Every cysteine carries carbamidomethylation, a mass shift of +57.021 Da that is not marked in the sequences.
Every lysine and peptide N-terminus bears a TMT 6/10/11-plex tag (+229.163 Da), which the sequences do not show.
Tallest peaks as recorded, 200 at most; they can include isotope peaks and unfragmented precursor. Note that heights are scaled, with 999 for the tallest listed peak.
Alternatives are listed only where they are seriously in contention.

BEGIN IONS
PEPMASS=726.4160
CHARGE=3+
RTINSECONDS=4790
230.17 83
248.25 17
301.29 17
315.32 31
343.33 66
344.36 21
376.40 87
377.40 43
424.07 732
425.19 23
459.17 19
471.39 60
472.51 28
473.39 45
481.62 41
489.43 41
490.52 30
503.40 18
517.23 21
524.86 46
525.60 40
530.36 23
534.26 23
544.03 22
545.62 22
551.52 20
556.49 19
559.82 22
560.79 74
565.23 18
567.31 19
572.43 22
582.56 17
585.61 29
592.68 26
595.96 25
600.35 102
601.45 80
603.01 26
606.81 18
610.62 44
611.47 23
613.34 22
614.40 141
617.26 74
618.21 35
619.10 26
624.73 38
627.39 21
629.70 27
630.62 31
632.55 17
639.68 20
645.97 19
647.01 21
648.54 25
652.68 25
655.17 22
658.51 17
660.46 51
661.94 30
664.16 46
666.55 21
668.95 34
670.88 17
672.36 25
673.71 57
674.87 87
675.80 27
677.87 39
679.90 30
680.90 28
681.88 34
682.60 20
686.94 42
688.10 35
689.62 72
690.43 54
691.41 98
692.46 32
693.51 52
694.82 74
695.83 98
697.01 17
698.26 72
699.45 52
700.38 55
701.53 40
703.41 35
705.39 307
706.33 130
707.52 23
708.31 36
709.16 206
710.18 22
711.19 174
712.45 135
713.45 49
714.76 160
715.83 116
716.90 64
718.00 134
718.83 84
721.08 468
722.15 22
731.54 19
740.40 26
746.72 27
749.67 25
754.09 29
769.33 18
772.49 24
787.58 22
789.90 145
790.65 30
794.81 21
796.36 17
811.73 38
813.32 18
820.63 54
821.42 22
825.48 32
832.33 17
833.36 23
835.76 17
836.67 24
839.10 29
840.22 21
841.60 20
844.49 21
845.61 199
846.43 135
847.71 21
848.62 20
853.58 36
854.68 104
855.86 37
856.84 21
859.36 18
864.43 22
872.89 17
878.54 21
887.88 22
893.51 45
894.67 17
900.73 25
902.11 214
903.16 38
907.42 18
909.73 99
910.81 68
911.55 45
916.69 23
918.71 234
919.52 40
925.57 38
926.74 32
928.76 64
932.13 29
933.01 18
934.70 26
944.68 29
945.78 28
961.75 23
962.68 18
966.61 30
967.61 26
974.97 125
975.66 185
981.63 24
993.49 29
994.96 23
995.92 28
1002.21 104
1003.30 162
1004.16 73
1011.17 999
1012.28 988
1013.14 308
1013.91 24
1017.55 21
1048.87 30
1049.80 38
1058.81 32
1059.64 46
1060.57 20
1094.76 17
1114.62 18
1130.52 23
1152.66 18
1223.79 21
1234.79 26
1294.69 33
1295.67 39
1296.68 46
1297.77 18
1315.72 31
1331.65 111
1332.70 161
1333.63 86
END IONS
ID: LQEESQNASDKLK (99%)
Precursor error: -2.1 ppm | Bond coverage: 5 of 12 | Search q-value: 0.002 | Organism: Homo sapiens | Order taken from the database: Q2-E3, E4-D10
Annotated peaks: b1 at 343.33 | y1 at 376.40 | y3++ at 424.07 | y2 at 489.43 | b3 at 600.35 | b4-NH3 at 712.45 | b4-NH3 13C at 713.45 | y10++ at 789.90 | b10 at 1331.65

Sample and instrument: This one is from Homo sapiens. Enzyme used for proteolysis: trypsin. Instrument and fragmentation method: Orbitrap Fusion Lumos, CID. Fragments were measured at unit resolution, so match them within 0.5 m/z.